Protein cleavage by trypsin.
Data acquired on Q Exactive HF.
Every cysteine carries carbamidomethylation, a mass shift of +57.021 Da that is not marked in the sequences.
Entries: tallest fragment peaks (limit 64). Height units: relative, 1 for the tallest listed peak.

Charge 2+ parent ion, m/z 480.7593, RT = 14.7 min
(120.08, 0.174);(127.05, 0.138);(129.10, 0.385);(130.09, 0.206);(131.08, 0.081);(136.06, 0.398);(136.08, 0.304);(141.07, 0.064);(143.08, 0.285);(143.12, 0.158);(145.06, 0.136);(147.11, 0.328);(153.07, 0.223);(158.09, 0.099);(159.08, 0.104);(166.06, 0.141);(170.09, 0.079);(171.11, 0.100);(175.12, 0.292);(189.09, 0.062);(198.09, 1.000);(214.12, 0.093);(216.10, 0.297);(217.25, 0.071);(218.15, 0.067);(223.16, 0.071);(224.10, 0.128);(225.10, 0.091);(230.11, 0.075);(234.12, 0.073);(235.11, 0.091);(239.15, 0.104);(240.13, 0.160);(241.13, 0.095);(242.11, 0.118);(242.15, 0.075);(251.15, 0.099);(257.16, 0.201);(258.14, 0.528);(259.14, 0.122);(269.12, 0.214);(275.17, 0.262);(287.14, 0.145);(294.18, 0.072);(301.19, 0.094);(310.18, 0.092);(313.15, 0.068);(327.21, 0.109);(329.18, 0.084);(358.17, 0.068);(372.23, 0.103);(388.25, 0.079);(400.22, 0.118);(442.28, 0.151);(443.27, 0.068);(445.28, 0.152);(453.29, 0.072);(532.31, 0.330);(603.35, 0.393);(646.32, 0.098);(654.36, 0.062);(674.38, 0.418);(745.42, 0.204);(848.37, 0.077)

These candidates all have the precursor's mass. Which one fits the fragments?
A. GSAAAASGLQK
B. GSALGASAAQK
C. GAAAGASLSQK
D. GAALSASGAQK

Option A, GSAAAASGLQK. Count of matched b and y ions: 12 for A, 6 for B, 2 for C and 3 for D.

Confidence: 99%
Peak assignments:
b2-H2O: 127.05
y1-H2O: 129.10
y1-NH3: 130.09
SA-CO internal: 131.08
SA-H2O internal: 141.07
AA internal: 143.08
GL-CO internal: 143.12
b2: 145.06
y1: 147.11
SA internal: 159.08
GL internal: 171.11
b3-H2O: 198.09
AAA internal: 214.12
b3: 216.10
SAA internal: 230.11
LQ internal: 242.15
y2-H2O: 257.16
y2-NH3: 258.14
b4-H2O: 269.12
y2: 275.17
b4: 287.14
y7-NH3(2+): 329.18
b5: 358.17
y3: 388.25
y9-NH3(2+): 400.22
y4: 445.28
y5: 532.31
y6: 603.35
y7: 674.38
y8: 745.42